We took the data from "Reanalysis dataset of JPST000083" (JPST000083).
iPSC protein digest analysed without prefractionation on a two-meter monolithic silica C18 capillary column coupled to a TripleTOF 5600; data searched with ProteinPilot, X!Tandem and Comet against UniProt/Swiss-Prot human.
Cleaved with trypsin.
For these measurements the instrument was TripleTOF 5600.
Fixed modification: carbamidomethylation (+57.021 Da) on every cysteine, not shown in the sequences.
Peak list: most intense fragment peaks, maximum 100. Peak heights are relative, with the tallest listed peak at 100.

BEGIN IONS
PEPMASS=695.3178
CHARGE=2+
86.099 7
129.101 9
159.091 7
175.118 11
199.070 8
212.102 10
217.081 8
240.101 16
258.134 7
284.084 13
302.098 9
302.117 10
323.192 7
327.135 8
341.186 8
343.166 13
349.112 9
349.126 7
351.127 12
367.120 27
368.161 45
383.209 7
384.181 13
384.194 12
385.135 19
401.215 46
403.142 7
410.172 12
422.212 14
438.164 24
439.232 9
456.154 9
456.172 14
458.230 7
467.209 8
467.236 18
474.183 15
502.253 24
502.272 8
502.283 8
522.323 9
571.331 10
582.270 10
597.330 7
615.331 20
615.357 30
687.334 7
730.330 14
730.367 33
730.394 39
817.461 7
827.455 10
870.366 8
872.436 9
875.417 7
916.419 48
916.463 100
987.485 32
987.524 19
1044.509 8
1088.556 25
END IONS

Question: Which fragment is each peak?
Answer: 175.118 y1 +R, 401.215 y3 +PE, 502.253 y4 +T, 615.357 y5 +L, 730.367 y6 +D, 916.463 y7 +W, 987.485 y8 +A, 1088.556 y9 +T, 302.098 b3 +EGD, 403.142 b4 +T, 474.183 b5 +A, 383.209 y3-18, 384.181 y3-17, 597.330 y5-18, 284.084 b3-18, 385.135 b4-18, 456.172 b5-18, 870.366 b8-18, 199.070 internal DT-18, 217.081 internal DT, 86.099 immonium L/I, 159.091 immonium W

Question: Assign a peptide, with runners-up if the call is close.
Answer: EGDTAWDLTPER
Posterior probability: 99%